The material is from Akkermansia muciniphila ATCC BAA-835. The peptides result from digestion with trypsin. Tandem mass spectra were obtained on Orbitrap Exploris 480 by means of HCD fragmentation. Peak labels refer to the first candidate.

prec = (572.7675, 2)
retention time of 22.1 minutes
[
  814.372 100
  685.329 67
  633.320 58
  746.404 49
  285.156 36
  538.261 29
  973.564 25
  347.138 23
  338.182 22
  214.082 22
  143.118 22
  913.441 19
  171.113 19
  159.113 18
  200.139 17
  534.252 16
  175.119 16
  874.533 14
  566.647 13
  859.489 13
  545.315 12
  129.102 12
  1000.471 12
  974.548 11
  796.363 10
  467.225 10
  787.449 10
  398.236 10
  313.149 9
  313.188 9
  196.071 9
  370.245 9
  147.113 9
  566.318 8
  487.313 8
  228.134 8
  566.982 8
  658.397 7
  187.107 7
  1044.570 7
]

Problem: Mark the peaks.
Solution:
- 814.372: y6
- 685.329: y5
- 538.261: y4
- 338.182: y2
- 214.082: b3-H2O
- 913.441: y7
- 159.113: int SV-CO
- 175.119: y1
- 1000.471: y8
- 796.363: y6-H2O
- 467.225: y3
- 313.149: b4-H2O
- 187.107: int SV

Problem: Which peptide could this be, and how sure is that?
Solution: GSSVEFAEYR
Est. probability: 99%
Further peaks fit a co-eluting peptide: VANLIVTEER, 2+, precursor 572.32. Ions: b2 171.113, b3 285.156, y4 534.252, y5 633.320, y6 746.404, y7 859.489, y9 1044.570